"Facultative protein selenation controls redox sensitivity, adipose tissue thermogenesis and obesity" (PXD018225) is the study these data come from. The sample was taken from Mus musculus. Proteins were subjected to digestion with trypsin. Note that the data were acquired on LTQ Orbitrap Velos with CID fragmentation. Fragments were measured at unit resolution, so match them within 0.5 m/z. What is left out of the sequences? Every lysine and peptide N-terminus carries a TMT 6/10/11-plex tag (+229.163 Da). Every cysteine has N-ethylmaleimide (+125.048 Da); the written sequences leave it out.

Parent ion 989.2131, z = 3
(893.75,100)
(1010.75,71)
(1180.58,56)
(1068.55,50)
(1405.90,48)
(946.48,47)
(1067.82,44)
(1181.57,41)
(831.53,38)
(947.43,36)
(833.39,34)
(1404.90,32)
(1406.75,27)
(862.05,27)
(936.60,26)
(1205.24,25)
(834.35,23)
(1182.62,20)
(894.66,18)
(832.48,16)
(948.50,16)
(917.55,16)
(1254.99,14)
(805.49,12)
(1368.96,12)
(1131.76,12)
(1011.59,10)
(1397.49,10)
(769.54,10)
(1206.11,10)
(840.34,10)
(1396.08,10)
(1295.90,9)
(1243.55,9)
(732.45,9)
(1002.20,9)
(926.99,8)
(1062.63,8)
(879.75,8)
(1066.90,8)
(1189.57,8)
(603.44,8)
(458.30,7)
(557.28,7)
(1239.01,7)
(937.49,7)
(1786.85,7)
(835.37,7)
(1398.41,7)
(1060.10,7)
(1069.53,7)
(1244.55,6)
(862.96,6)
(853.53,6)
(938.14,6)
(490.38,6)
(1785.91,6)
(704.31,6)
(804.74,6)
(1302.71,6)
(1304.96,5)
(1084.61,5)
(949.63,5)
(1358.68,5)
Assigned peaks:
  458.30 b1
  490.38 y2
  557.28 b2
  603.44 y3
  704.31 b3
  732.45 y4
  769.54 y9 2+
  831.53 y5
  832.48 y5 iso1
  833.39 b4
  834.35 b4 iso1
  862.05 y11 2+
  893.75 b11 2+
  917.55 y12-H2O 2+
  926.99 y12 2+
  946.48 y6 or b5
  1010.75 y14 2+ or b13 2+
  1068.55 b14 2+
  1131.76 y16 2+
  1180.58 y8
  1181.57 y8 iso1
  1205.24 y17 2+
  1243.55 b8
  1244.55 b8 iso1
  1254.99 y18 2+
  1295.90 b18 2+
  1785.91 b11
  1786.85 b11 iso1
Candidate peptides:
#1 CVFELPAENAKPHDVEINK 99%
Formula: C125[13C]12H216N29[15N]3O38S; Calculated mass: 2964.5988 Da; Cleavages seen: 13 of 18; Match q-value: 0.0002; From protein: Vesicle-associated membrane protein-associated protein B (Vapb, Q9QY76); Species: Mus musculus; Stretches of unproven order: L5-A7, N9-A10, P12-D14